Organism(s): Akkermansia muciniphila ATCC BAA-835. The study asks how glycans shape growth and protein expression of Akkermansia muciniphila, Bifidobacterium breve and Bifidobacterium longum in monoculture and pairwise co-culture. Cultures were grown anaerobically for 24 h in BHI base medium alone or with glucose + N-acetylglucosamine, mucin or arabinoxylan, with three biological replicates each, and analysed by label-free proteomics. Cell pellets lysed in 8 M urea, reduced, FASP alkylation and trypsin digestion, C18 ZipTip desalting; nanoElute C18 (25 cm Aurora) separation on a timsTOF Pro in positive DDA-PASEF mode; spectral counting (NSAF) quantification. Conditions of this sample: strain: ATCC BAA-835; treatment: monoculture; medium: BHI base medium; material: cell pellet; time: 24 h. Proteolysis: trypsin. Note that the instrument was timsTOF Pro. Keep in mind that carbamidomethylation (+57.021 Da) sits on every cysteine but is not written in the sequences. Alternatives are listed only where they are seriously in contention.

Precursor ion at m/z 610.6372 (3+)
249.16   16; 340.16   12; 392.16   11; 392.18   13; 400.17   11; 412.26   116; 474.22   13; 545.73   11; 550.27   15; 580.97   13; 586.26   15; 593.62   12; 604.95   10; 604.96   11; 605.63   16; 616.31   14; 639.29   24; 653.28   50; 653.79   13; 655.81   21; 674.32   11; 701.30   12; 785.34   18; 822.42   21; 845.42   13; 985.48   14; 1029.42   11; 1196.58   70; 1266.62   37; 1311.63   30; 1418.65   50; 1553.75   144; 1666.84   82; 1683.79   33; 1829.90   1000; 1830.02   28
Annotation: y4 (412.26); y7 +CHI (822.42); y8 +Y (985.48); y10 2+ +GG (550.27); y11 +P (1196.58); y12 2+ +N (655.81); y14 +DK (1553.75); y15 +L (1666.84); b3 +YLD (392.18); b8 (845.42); b11 2+ +YCH (653.28); b12 +I (1418.65); b15 +PPA (1683.79); b5-H2O (616.31); b12-NH3 2+ (701.30); a2 (249.16); precursor-NH3 3+ (604.96); precursor (1829.90)
Interpretation: YLDKNPGGYCHIPPAK (near certain)
Mods: only the fixed ones; Formula: C83H124N22O23S; Theoretical neutral mass: 1828.8930 Da; Mass error: -1.8 ppm; Share of listed intensity explained: 85%; Bonds covered: 11 of 15; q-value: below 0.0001; Measured neutral mass: 1828.890 Da; Stretches of unproven order: C10-H11, P13-A15